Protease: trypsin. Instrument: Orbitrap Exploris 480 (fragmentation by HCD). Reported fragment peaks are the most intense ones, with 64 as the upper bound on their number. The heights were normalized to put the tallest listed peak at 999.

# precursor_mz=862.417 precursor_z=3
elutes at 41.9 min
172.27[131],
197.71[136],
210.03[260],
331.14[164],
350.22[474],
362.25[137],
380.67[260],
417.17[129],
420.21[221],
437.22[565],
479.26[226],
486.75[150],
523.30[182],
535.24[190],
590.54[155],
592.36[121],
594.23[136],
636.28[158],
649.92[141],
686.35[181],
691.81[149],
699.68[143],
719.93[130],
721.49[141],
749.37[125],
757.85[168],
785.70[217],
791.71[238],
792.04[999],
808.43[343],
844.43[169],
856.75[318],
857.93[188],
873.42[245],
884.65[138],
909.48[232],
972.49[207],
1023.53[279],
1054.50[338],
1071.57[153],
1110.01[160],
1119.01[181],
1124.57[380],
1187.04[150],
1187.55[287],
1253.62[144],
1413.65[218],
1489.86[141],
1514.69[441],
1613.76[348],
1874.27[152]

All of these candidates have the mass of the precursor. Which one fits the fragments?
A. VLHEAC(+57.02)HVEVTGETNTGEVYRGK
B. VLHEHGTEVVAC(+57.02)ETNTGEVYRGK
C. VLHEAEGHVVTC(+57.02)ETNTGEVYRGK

Choice C (VLHEAEGHVVTC(+57.02)ETNTGEVYRGK).

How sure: very strong, 99%
Interpreted peaks:
437.22	b_8 2+
350.22	b_3
1514.69	y_13
1124.57	y_10
1613.76	y_14
808.43	y_7
856.75	parent-NH3 3+
1187.55	y_21 2+ 13C
1023.53	y_9
873.42	b_8
791.71	y_21 3+
909.48	y_8
479.26	b_4
1413.65	y_12
972.49	b_9
523.30	y_4
757.85	y_13 2+
1110.01	y_20-NH3 2+
1071.57	b_10
486.75	b_9 2+
1187.04	y_21 2+
1253.62	y_11